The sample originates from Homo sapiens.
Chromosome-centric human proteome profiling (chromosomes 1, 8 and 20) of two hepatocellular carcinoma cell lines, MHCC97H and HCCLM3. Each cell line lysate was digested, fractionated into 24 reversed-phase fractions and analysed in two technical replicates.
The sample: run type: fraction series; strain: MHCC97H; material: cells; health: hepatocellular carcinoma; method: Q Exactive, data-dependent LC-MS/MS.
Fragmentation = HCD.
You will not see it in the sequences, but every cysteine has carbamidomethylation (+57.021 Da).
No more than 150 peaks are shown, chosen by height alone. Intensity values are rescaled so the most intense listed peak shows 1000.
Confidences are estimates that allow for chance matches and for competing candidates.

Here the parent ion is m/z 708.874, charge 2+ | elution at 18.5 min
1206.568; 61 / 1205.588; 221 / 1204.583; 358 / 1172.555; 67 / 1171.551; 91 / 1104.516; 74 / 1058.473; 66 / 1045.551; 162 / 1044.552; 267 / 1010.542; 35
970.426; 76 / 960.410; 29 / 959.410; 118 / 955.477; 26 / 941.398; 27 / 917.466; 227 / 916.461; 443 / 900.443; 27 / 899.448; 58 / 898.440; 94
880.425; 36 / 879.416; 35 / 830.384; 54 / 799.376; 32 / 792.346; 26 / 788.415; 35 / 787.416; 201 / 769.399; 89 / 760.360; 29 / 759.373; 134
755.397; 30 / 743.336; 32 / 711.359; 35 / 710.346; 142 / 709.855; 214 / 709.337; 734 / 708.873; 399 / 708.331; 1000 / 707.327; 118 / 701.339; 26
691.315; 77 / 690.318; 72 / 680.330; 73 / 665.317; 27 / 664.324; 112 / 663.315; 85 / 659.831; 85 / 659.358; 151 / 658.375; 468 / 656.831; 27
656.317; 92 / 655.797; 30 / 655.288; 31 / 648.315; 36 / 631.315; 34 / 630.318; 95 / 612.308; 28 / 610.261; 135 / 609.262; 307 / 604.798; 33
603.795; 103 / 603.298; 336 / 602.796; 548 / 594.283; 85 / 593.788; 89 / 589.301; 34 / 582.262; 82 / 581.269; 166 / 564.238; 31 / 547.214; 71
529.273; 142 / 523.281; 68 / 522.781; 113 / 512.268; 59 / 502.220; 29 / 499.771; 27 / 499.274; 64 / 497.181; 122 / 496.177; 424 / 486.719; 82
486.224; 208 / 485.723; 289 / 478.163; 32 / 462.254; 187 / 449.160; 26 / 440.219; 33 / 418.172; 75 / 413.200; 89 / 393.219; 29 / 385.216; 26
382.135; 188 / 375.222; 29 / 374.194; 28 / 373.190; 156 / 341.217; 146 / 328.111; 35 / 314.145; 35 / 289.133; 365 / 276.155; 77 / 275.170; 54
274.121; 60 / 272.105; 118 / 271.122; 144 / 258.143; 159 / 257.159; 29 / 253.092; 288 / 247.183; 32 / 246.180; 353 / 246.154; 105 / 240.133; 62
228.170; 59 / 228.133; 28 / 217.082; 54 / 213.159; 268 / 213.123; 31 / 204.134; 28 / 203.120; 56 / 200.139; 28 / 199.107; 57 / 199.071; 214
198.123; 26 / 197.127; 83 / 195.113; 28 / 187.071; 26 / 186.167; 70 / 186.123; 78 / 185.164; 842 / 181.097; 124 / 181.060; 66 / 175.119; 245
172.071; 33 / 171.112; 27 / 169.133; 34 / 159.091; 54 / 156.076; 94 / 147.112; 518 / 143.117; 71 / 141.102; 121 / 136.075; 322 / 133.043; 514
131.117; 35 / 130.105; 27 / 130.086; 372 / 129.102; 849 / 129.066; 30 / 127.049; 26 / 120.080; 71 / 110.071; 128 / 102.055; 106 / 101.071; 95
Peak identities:
102.055  Imm-E
129.102  y1-H2O
130.086  y1-NH3
130.105  y1-H2O isotope
133.043  Imm-C(cam)
147.112  y1
185.164  a2
186.167  a2 isotope
213.159  b2
228.170  y2-H2O
246.180  y2
247.183  y2 isotope
373.190  b3
374.194  b3 isotope
375.222  y3
413.200  internal-EPVS
418.172  internal-CKE
462.254  y4
512.268  internal-PVSEV
522.781  y9^2
523.281  y9^2 isotope
547.214  internal-CKEE
593.788  y10-H2O^2
602.796  y10^2
603.298  y10^2 isotope
603.795  y10^2 2nd isotope
658.375  y6
708.873  precursor^2
759.373  b6
769.399  y7-H2O
787.416  y7
788.415  y7 isotope
898.440  y8-H2O
899.448  y8-H2O isotope
900.443  y8-H2O 2nd isotope
916.461  y8
917.466  y8 isotope
1044.552  y9
1045.551  y9 isotope
1171.551  b10
1172.555  b10 isotope
1204.583  y10
1205.588  y10 isotope
Plausible peptides:
1) VICKEEPVSEVK [99%]
Chemical formula: C61H105N15O21S
Calculated mass: 1415.7330 Da
Bonds covered: 9 of 11
Protein's organism: Homo sapiens
Observed mass: 1415.733 Da
Residues the ladder does not order: V1-I2, P7-V8